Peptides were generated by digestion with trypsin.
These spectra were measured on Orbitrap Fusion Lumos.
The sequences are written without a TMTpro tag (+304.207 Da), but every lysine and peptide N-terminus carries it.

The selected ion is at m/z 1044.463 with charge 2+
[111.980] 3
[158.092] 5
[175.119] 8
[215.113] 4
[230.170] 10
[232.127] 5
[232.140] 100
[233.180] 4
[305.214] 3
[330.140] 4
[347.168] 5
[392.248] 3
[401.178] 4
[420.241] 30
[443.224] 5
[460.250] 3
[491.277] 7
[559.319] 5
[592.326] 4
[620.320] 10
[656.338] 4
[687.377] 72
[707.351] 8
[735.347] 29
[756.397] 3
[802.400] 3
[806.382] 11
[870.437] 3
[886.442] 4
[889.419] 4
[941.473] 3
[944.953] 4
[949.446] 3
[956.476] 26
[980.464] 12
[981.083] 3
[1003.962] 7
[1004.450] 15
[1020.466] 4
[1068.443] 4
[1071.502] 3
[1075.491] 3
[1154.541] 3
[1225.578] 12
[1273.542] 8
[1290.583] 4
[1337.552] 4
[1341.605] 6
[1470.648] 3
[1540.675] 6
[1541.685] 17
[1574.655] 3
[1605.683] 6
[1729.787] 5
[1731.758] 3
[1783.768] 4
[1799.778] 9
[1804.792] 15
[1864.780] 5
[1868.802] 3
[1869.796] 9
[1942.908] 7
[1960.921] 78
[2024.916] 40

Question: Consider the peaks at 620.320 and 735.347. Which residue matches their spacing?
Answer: Gap: 115.027 | Match: aspartate (D) | Residue mass: 115.027

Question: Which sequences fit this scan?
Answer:
1) DAEDAM(ox)DAM(ox)DGAVLDGR [near certain]

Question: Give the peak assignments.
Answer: y1-NH3 at 158.09, y1 at 175.12, y2-NH3 at 215.11, y2 at 232.14, cleaved tag at 305.21, y3-NH3 at 330.14, y3 at 347.17, a1 at 392.25, b1 at 420.24, y4-NH3 at 443.22, y4 at 460.25, b2 at 491.28, y5 at 559.32, a3 at 592.33, b3 at 620.32, y7 at 687.38, a4 at 707.35, b4 at 735.35, y8 at 802.40, b5 at 806.38, b6-CH4SO at 889.42, y9 at 949.45, y10-CH4SO at 956.48, b7-CH4SO at 1004.45, b7 at 1068.44, y11-CH4SO at 1071.50, b8-CH4SO at 1075.49, b10-CH4SO at 1337.55

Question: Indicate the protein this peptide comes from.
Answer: Serine/arginine-rich splicing factor 2 (Srsf2, Q62093), residues 67 to 83.

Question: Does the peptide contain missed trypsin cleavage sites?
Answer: Missed sites: 0.